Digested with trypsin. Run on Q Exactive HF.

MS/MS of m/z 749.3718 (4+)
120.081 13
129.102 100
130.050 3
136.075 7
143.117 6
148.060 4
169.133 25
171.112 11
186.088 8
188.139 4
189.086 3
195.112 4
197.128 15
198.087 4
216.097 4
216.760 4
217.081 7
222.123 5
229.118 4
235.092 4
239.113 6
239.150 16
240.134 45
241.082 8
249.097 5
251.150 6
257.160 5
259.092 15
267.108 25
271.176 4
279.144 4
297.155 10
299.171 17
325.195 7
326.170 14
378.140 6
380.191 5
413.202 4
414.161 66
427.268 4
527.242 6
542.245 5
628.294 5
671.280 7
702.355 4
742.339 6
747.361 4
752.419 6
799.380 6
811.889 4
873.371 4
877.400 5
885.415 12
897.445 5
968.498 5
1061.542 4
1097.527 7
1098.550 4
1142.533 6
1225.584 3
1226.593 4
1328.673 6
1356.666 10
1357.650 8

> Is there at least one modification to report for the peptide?
None to report.

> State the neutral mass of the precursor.
Result 2993.458 Da; calc: (m/z − 1.00728) × 4.

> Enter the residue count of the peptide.
26 residues.

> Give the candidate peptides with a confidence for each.
1. LGQKPVESEEKPARPAQEFMNTLHEE | firm, 99%

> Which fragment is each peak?
414.16: y3+
299.17: b3+
259.09: y2-H2O+
326.17: internal PVE
120.08: F immonium
885.42: y15++
171.11: b2+
297.16: internal PAQ
325.20: internal PAR
1097.53: b10+
527.24: y4+
143.12: a2+
752.42: b7+
742.34: y6+
542.25: internal PVESE
628.29: y5+
968.50: b9+
380.19: internal LHE
271.18: a3+
413.20: internal PVES
873.37: y7+
427.27: b4+
148.06: y1+
1061.54: b19++
130.05: y1-H2O+

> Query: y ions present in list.
y1, y3, y4, y5, y6, y7 and y15.

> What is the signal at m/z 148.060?
m/z 148.060 = y1+; the last residue (E), charge 1+.

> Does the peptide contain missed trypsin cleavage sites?
No.